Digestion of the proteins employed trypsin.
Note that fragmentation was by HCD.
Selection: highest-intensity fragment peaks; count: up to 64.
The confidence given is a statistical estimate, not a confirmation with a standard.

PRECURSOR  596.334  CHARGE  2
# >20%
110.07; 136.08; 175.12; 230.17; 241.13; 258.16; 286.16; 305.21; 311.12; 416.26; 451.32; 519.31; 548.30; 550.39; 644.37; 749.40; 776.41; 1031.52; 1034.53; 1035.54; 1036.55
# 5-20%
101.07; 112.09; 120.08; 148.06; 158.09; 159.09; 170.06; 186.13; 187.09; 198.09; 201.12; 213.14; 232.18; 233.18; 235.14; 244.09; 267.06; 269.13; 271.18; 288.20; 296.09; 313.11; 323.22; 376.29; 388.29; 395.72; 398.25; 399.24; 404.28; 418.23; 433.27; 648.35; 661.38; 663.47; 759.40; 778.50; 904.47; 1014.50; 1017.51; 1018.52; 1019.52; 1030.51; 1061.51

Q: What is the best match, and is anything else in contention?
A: [TMTpro]-QDLDQLR, 99%

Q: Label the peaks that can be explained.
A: imm(Q) (101.07) | imm(R-NH3) (112.09) | y1-NH3 (158.09) | y1 (175.12) | y2-NH3 (271.18) | y2 (288.20) | cleaved tag (305.21) | y3-H2O (398.25) | y3-NH3 (399.24) | y3 (416.26) | b1 (433.27) | b2 (548.30) | y5 (644.37) | b3 (661.38) | y6 (759.40) | b4 (776.41) | b5 (904.47)

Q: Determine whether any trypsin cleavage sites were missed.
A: None were missed.

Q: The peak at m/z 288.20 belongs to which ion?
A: m/z 288.20 corresponds to y2, i.e. the last 2 residues (LR), charge 1+.

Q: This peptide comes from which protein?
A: Inositol 1,4,5-trisphosphate-gated calcium channel ITPR1 (ITPR1, Q14643, Homo sapiens), residues 1127 to 1133.

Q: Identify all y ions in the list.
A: y1, y2, y3, y5 and y6.